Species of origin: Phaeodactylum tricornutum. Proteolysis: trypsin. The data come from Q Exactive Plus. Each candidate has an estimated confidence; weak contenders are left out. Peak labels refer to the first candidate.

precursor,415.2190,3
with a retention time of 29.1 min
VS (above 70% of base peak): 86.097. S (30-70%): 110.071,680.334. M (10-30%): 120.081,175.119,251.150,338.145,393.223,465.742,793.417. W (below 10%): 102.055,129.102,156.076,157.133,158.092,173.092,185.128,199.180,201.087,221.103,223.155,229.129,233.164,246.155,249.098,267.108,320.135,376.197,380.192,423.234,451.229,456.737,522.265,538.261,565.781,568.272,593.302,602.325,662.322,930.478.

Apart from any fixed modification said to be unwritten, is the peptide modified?
None to report.

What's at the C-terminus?
R, that is, arginine.

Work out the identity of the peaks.
immonium L/I 86.097
immonium E 102.055
immonium H 110.071
immonium F 120.081
a2 157.133
y1-NH3 158.092
int(AE-CO) 173.092
y1 175.119
b2 185.128
int(AE) 201.087
int(HL-CO) 223.155
y2-NH3 229.129
y2 246.155
int(EH-H2O) 249.098
int(HL) 251.150
int(EH) 267.108
int(AEH-H2O) 320.135
int(AEH) 338.145
y3-NH3 376.197
int(EHL) 380.192
y3 393.223
a4 423.234
b4 451.229
y8-H2O^2 456.737
y8^2 465.742
y4 522.265
y10^2 565.781
y5 593.302
y6-H2O 662.322
y6 680.334
y7 793.417
y8 930.478

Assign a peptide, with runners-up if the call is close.
- IAEHLSAEFAR (99%)

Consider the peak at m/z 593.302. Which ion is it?
The signal at m/z 593.302 corresponds to y5, namely the last 5 residues (AEFAR), charge 1+.

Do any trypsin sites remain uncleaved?
Zero missed sites.

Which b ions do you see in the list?
b2 and b4.

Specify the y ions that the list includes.
y1, y2, y3, y4, y5, y6, y7, y8 and y10.